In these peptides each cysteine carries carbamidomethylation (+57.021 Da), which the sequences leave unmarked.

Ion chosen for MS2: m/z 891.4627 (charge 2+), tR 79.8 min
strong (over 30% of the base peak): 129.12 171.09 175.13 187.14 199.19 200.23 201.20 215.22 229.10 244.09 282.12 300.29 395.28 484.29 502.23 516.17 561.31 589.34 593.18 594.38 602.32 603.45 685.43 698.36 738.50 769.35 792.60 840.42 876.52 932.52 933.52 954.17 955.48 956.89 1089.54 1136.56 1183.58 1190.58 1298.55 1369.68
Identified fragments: 1369.68 (y12) | 175.13 (y1) | 199.19 (b2) | 171.09 (a2) | 300.29 (b3) | 282.12 (b3-H2O) | 698.36 (y5) | 840.42 (y7) | 484.29 (b5) | 395.28 (b4-H2O) | 792.60 (y14^2) | 1298.55 (y11) | 769.35 (y6) | 685.43 (y12^2) | 1183.58 (y10) | 955.48 (y8) | 561.31 (y4)
Match: VVTIADDLDAAHWVTR - high, 99%
Mods: none
Chemical formula: C79H124N22O25
Calculated monoisotopic mass: 1780.9108 Da
Backbone bonds with an ion: 11 of 15
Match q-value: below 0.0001
Source protein: TatD-related deoxyribonuclease (tatD, I7G7N5)
Neutral mass: 1780.911 Da
Residues the ladder does not order: D7-L8, W13-T15

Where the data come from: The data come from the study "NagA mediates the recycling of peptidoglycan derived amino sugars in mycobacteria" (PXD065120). The specimen is from Mycolicibacterium smegmatis. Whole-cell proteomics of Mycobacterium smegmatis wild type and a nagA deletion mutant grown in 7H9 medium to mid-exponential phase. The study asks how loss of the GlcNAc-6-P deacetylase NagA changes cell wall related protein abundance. Experimental condition: material: whole cells; medium: Middlebrook 7H9; time: mid-exponential phase (OD600 0.8); genotype: nagA deletion mutant. Proteins were proteolysed with trypsin. MS instrument: Orbitrap Fusion. Expect fragment mass errors of up to 0.5 m/z.